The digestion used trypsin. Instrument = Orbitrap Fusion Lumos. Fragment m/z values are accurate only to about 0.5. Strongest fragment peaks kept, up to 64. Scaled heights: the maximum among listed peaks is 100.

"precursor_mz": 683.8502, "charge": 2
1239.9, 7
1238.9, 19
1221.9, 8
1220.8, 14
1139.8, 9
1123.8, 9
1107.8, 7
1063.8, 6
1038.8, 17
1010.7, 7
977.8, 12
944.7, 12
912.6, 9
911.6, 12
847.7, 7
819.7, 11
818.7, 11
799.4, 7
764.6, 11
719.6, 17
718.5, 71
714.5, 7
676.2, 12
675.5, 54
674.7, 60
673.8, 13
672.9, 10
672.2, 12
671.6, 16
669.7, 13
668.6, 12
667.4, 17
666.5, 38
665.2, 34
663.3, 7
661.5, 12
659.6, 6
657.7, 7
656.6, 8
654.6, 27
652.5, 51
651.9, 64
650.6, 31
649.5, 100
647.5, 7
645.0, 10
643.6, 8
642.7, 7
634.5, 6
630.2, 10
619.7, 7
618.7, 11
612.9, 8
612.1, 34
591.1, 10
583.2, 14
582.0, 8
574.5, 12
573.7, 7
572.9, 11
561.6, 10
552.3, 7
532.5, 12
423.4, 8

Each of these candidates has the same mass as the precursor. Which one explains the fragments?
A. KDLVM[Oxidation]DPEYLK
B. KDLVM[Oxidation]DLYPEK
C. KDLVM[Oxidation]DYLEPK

The answer is A. Matched b and y ions per candidate: 13 for A, 9 for B and 9 for C.

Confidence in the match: 99%
Matched peaks:
y3 423.4
y4 552.3
y5 649.5
y5 isotope 650.6
precursor-H2O^2 674.7
b6 718.5
b6 isotope 719.6
y6 764.6
y7 911.6
b8 944.7
y8 1010.7
b9 1107.8
y9 1123.8
b10 1220.8
b10 isotope 1221.9